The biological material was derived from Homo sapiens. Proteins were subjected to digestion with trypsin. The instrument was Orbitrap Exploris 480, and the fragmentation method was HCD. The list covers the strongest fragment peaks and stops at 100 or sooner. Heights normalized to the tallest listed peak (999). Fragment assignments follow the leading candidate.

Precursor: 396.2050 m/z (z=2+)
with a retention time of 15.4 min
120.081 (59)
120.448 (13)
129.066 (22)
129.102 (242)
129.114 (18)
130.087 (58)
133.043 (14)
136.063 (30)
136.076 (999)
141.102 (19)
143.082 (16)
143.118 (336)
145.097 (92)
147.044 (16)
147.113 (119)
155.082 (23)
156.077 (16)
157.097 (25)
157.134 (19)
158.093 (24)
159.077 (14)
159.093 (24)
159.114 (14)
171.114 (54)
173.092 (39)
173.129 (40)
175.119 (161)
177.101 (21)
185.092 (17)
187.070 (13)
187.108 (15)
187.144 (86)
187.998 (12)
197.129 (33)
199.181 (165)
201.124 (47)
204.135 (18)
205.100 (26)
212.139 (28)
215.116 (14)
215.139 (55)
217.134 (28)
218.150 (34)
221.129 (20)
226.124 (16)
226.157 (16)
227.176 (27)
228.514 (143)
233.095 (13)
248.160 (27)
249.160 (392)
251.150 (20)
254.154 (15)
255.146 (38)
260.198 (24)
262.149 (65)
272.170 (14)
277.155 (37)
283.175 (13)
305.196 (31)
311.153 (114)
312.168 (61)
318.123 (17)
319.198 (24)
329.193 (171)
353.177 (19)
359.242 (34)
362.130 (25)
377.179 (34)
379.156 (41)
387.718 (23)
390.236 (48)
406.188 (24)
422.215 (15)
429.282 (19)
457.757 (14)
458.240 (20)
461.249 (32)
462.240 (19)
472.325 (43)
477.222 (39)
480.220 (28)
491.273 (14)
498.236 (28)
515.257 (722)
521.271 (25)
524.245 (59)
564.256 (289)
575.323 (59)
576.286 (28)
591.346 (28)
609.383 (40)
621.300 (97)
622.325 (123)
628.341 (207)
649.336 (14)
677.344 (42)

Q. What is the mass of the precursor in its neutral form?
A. It is 790.395 Da, since (m/z − 1.00728) × 2 gives that value.

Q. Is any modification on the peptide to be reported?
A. None.

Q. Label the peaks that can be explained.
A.
y1 +R 175.119
y2 +P 272.170
y3 +G 329.193
y4 +E 458.240
y5 +G 515.257
y6 +L 628.341
b2 +YL 277.155
y1-NH3 158.093
y2-NH3 255.146
y3-NH3 312.168
y5-NH3 498.236
a2 249.160
internal LG-CO 143.118
internal GP 155.082
internal GE-CO 159.077
internal LG 171.114
internal GE 187.070
R immonium 129.114
Y immonium 136.076

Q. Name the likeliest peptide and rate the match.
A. YLGEGPR
Match probability: 99%

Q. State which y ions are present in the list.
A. y1, y2, y3, y4, y5 and y6.

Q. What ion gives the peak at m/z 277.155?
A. Peak at m/z 277.155, assigned b2: the first 2 residues (YL), charge 1+.

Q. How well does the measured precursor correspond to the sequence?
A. Using the theoretical m/z of 396.2060, one obtains an error of -2.4 ppm.